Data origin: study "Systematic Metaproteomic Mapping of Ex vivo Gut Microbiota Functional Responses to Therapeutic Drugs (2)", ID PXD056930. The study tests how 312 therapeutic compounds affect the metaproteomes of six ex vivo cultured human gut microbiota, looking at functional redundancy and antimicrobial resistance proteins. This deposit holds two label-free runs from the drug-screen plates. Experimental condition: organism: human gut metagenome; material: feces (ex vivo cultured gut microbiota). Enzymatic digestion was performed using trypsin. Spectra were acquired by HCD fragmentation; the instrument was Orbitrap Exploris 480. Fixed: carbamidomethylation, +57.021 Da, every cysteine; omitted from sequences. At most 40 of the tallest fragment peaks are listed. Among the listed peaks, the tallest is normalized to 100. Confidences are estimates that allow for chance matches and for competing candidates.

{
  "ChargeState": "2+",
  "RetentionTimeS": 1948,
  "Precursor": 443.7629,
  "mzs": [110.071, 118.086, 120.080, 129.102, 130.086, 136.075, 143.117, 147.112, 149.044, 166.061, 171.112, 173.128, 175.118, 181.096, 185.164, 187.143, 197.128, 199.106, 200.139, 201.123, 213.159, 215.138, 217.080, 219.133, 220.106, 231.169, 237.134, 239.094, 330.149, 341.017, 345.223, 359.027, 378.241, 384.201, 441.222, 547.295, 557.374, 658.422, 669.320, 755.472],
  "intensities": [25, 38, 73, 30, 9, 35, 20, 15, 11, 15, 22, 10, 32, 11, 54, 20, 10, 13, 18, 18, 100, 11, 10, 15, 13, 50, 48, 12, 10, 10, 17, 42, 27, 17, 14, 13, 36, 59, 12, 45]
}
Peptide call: MPTIVGLR (confidence 98%)
Mass error: +0.7 ppm | Matched intensity: 22% | Cleavages seen: 5 of 7 | Neutral mass: 885.511 Da | Order taken from the database: I4-V5, G6-L7
Marked peaks:
- y1+, 175.118
- b3+, 330.149
- y3+, 345.223
- y7++, 378.241
- y5+, 557.374
- y6+, 658.422
- y7+, 755.472